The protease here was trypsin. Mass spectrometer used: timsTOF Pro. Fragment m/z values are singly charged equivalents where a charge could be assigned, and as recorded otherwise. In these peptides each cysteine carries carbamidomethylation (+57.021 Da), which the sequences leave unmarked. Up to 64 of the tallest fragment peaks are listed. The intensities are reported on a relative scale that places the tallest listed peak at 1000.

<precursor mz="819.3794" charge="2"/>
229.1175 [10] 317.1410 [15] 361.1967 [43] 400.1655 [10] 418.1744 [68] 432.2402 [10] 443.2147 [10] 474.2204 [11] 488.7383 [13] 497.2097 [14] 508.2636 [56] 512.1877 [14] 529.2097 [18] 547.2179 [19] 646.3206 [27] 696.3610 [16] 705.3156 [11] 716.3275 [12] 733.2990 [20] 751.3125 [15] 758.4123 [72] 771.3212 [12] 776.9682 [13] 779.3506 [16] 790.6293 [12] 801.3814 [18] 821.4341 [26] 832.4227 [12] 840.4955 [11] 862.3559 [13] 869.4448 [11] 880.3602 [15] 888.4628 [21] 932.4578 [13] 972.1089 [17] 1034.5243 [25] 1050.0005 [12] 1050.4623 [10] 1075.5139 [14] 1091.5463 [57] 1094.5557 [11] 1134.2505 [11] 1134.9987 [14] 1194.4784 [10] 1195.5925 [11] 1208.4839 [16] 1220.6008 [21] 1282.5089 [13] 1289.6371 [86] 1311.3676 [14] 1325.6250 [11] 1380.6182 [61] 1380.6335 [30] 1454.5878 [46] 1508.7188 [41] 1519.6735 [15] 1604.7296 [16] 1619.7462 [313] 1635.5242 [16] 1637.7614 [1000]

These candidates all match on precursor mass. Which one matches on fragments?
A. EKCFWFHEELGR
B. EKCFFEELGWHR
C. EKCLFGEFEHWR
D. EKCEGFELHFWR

Candidate D: EKCEGFELHFWR. Tally of matched b and y ions: 5 for A, 4 for B, 5 for C and 12 for D.

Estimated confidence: 0.99
Fragment annotation: 1637.7614 prec | 758.4123 y5 | 418.1744 b3 | 1380.6182 y10 | 1091.5463 y8 | 508.2636 y3 | 361.1967 y2 | 1508.7188 y11 | 1034.5243 y7 | 1220.6008 y9 | 733.2990 b6-18 | 547.2179 b4 | 529.2097 b4-18 | 880.3602 b7 | 751.3125 b6 | 862.3559 b7-18 | 869.4448 y6-18 | 400.1655 b3-18